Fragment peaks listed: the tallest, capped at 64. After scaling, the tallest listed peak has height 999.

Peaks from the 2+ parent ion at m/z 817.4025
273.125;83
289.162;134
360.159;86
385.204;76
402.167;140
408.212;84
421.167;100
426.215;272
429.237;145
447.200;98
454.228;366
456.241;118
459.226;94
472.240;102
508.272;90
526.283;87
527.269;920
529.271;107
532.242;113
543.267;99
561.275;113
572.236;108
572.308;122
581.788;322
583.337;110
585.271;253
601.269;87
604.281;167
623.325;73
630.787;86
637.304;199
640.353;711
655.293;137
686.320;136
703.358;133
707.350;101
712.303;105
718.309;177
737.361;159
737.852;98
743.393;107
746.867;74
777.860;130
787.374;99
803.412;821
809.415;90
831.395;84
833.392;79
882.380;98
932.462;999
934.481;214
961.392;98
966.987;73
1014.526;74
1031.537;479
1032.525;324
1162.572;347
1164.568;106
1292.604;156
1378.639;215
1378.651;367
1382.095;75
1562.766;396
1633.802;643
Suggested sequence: AALSEMVEYITHNR (high)
Modifications: none
Precursor mass error: -1.6 ppm
Explained intensity: 58%
Source protein: Serine/threonine-protein phosphatase 2A 56 kDa regulatory subunit gamma isoform (PPP2R5C, Q13362)
Residues: 71-84
Protein's organism: Homo sapiens
Measured neutral mass: 1632.790 Da
Peak identities:
y2 289.16
y4 527.27
y5 640.35
y6 803.41
y7 932.46
y8 1031.54
y9 1162.57
y9²⁺ 581.79
y11 1378.64
y13 1562.77
b5 472.24
b8 831.40
y3-H2O 408.21
y5-NH3 623.33
y10-H2O²⁺ 637.30
y12-H2O²⁺ 737.36
y12-NH3²⁺ 737.85
b5-H2O 454.23
b6-H2O 585.27
precursor 1633.80
int EMV 360.16

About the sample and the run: Sampled organism(s): Homo sapiens. Digest: trypsin. The spectra were recorded on timsTOF Pro. Fragment m/z values are singly charged equivalents where a charge could be assigned, and as recorded otherwise.